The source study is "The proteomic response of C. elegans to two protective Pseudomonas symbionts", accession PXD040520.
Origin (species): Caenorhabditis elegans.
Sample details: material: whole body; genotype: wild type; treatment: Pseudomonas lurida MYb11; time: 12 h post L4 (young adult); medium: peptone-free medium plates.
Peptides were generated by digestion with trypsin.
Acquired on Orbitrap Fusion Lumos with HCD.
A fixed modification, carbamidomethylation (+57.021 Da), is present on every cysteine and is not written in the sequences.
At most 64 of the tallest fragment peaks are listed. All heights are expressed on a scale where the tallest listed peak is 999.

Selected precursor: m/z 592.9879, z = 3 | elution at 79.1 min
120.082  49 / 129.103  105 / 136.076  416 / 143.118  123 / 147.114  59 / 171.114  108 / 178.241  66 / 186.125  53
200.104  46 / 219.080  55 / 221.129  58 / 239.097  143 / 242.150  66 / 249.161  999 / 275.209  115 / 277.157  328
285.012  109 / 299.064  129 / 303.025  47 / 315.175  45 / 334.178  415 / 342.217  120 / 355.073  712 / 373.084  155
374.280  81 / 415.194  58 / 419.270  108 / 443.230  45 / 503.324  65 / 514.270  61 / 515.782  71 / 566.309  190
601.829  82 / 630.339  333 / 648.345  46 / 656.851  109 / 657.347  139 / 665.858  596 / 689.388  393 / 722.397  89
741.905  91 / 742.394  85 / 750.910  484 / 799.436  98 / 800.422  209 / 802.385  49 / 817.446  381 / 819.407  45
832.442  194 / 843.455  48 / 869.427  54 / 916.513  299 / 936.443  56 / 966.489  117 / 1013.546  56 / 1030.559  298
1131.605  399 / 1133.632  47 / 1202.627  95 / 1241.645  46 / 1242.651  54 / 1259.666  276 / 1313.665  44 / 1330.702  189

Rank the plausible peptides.
LYGIAGATNVQGEEVKK
Est. probability: 99%

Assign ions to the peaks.
| m/z | ion |
|---|---|
| 147.11 | y(1) |
| 275.21 | y(2) |
| 374.28 | y(3) |
| 503.32 | y(4) |
| 689.39 | y(6) |
| 817.45 | y(7) |
| 916.51 | y(8) |
| 1030.56 | y(9) |
| 515.78 | y(9)^2 |
| 1131.61 | y(10) |
| 566.31 | y(10)^2 |
| 601.83 | y(11)^2 |
| 1259.67 | y(12) |
| 630.34 | y(12)^2 |
| 1330.70 | y(13) |
| 665.86 | y(13)^2 |
| 722.40 | y(14)^2 |
| 750.91 | y(15)^2 |
| 832.44 | y(16)^2 |
| 277.16 | b(2) |
| 334.18 | b(3) |
| 129.10 | y(1)-H2O |
| 799.44 | y(7)-H2O |
| 800.42 | y(7)-NH3 |
| 1241.65 | y(12)-H2O |
| 1242.65 | y(12)-NH3 |
| 1313.67 | y(13)-NH3 |
| 656.85 | y(13)-H2O^2 |
| 657.35 | y(13)-NH3^2 |
| 741.91 | y(15)-H2O^2 |
| 742.39 | y(15)-NH3^2 |
| 249.16 | a(2) |
| 143.12 | internal-GI-CO |
| 171.11 | internal-GI |
| 200.10 | internal-AGA |
| 242.15 | internal-GIA |
| 443.23 | internal-TNVQ |
| 136.08 | imm Y |

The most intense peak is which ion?
Assignment for m/z 249.161: a(2), i.e. the first 2 residues (LY), charge 1+, minus CO.